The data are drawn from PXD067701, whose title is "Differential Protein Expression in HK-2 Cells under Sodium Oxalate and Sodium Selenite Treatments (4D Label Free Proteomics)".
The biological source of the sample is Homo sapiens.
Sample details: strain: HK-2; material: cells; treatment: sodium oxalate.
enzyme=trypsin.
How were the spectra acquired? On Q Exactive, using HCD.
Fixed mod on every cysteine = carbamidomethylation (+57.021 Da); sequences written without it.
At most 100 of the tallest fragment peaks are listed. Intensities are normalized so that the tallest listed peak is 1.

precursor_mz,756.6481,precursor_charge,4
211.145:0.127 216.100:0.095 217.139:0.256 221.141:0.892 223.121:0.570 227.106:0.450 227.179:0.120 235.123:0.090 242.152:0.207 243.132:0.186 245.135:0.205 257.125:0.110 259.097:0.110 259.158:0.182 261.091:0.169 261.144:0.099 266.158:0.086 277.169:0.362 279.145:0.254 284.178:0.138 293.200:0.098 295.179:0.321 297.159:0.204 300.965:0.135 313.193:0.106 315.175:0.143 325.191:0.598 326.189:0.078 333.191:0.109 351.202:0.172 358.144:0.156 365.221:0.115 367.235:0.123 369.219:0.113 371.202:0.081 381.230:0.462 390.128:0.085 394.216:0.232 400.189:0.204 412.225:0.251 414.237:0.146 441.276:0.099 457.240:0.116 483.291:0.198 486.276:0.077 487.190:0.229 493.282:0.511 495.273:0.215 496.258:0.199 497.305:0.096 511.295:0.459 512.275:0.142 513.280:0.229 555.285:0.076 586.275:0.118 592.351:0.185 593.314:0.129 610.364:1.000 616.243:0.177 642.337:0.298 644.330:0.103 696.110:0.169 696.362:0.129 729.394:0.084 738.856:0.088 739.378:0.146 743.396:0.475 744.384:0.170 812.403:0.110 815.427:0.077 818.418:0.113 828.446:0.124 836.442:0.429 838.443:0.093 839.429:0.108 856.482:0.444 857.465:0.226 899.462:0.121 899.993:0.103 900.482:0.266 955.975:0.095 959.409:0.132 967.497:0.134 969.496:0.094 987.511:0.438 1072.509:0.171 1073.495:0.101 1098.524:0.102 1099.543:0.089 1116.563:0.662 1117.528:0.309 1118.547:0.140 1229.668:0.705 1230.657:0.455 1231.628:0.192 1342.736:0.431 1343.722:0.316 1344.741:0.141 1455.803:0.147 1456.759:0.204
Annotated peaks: 284.178: y2 +HK | 381.230: y3 +P | 495.273: y4 +N | 642.337: y5 +F | 743.396: y6 +T | 856.482: y7 +L | 987.511: y8 +M | 1116.563: y9 +E | 1229.668: y10 +L | 1342.736: y11 +L | 1455.803: y12 +L | 899.993: y16 2+ | 838.443: y22 3+ | 325.191: b3 +PVQ | 412.225: b4 +S | 511.295: b5 +V | 610.364: b6 +V | 967.497: b9 +PEM | 969.496: y8-H2O | 1099.543: y9-NH3 | 394.216: b4-H2O | 493.282: b5-H2O | 592.351: b6-H2O | 216.100: int(SGA) | 313.193: int(AQL) | 414.237: int(VQSV) | 487.190: int(PEME)
Top hit: PVQSVVPEMEESGAQLLLEMLTFNPHK (confidence 99%)
Mods: none; Elemental formula: C134H215N33O42S2; Theoretical neutral mass: 3022.5144 Da; Precursor mass error: +16.2 ppm; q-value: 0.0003; From protein: Cyclin-dependent kinase 4 (CDK4, P11802); Order not shown by the fragments: P1-Q3, P7-M9, S12-Q15, H26-K27